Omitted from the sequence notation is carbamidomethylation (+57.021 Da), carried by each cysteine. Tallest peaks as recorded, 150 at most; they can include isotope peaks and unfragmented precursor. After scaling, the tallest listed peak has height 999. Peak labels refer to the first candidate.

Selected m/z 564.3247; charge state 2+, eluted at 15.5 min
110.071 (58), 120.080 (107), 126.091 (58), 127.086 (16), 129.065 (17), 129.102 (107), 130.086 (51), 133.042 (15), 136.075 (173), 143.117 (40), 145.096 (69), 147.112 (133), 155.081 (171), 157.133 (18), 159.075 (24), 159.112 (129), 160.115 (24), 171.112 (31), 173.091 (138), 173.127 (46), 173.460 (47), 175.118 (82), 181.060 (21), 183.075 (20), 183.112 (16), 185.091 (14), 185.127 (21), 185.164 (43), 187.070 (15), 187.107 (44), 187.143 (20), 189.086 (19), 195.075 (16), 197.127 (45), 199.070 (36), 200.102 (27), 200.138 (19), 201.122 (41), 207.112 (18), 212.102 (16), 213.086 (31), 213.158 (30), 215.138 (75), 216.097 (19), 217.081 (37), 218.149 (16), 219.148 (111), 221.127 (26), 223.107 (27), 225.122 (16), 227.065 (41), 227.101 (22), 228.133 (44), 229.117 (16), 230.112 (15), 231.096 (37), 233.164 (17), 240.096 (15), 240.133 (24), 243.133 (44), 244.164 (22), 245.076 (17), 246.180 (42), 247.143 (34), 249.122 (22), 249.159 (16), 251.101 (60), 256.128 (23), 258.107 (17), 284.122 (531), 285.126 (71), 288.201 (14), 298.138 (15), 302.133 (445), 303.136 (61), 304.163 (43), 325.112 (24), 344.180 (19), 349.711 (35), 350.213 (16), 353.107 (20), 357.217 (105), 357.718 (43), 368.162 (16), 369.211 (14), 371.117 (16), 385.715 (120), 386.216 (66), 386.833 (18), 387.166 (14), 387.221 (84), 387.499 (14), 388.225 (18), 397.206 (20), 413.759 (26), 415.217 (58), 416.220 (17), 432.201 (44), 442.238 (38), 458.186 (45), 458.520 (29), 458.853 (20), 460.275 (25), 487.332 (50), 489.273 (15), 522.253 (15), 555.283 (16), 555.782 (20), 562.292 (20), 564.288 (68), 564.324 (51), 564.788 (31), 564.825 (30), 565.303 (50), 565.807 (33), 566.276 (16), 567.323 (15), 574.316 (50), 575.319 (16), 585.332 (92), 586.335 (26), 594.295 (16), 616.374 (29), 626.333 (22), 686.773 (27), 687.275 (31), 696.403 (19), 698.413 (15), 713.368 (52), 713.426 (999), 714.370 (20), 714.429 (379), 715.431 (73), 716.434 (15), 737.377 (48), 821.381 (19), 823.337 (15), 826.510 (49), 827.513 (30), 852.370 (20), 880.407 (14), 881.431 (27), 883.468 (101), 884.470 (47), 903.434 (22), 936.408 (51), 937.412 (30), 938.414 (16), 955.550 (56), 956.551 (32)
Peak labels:
147.112: y1
487.332: y4
616.374: y5
713.426: y6
357.217: y6^2+
826.510: y7
413.759: y7^2+
955.550: y8
173.091: b2
302.133: b3
415.217: b4
129.102: y1-18
130.086: y1-17
696.403: y6-17
155.081: b2-18
284.122: b3-18
397.206: b4-18
145.096: a2
387.221: a4
564.324: parent^2+
157.133: int AI-28
185.127: int AI
213.086: int TE-18
215.138: int EI-28
225.122: int EI-18
227.101: int PE
231.096: int TE
243.133: int EI
298.138: int PEA
344.180: int TEI
567.323: int PEAIR
285.126: b3-18 13C
303.136: b3 13C
357.718: y6^2+ 13C
388.225: a4 13C
416.220: b4 13C
564.825: parent^2+ 13C
714.429: y6 13C
715.431: y6 13C2
716.434: y6 13C3
827.513: y7 13C
956.551: y8 13C
Suggested sequence: ATEIPEAIRK (high)
Molecular formula: C49H86N14O16; Precursor error: +0.2 ppm; Backbone bonds with an ion: 6 of 9; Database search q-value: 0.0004; Neutral mass: 1126.635 Da

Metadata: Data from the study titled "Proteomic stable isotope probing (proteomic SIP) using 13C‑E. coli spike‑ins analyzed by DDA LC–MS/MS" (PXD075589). Fecal and culture pellets lysed in SDS/DTT with sonication, TCA/acetone precipitation, urea resolubilisation, iodoacetamide alkylation, FASP trypsin digestion, desalting; spike-in mixes analysed by nanoLC-MS/MS (XSelect CSH C18) on Orbitrap Fusion in DDA mode. The proteins were cleaved with trypsin. Note that the data were acquired on Orbitrap Fusion with HCD fragmentation.